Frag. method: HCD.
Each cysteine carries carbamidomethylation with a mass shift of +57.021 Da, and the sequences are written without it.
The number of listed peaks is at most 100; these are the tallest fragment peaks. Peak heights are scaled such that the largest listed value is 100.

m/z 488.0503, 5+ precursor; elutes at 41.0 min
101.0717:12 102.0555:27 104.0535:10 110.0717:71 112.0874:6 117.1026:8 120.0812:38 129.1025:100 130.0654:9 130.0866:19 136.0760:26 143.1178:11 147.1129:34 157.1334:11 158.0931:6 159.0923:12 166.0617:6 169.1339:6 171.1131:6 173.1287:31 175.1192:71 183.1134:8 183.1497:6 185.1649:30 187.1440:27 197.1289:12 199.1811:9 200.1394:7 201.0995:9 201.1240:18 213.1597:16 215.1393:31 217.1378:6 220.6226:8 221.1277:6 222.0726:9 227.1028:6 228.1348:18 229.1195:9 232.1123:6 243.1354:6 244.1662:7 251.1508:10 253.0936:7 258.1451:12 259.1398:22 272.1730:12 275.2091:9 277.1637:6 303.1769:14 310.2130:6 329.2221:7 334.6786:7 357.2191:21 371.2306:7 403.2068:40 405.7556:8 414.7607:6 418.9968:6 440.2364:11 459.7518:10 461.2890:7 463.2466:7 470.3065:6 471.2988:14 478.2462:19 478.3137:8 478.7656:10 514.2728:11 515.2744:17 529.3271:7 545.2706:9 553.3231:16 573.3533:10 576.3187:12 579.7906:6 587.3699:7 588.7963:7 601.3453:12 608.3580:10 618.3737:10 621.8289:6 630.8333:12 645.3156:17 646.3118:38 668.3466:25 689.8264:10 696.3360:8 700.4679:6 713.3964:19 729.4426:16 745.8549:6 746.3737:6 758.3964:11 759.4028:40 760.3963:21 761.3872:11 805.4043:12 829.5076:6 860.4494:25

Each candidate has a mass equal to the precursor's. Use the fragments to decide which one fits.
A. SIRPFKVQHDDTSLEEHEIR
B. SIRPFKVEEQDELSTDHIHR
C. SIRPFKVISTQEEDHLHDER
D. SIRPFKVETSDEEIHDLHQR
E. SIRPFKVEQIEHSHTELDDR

Choose D, SIRPFKVETSDEEIHDLHQR. The b and y ions that match come to 7 for A, 6 for B, 7 for C, 20 for D and 6 for E.

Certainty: 0.99
Peak annotations: 101.0717: imm Q | 102.0555: imm E | 110.0717: imm H | 112.0874: imm R-NH3 | 120.0812: imm F | 158.0931: y1-NH3 | 173.1287: a2 | 175.1192: y1 | 183.1134: b2-H2O | 201.1240: b2 | 220.6226: y3++ | 277.1637: y4++ | 303.1769: y2 | 334.6786: y5++ | 357.2191: b3 | 403.2068: y6++ | 405.7556: b7-H2O++ | 414.7607: b7++ | 440.2364: y3 | 459.7518: y7++ | 515.2744: y8-H2O++ | 529.3271: int(RPFK) | 553.3231: y4 | 573.3533: a5 | 579.7906: y9-H2O++ | 588.7963: y9++ | 601.3453: b5 | 621.8289: b11-H2O++ | 630.8333: b11++ | 646.3118: y10++ | 668.3466: y5 | 689.8264: y11++ | 729.4426: b6 | 805.4043: y6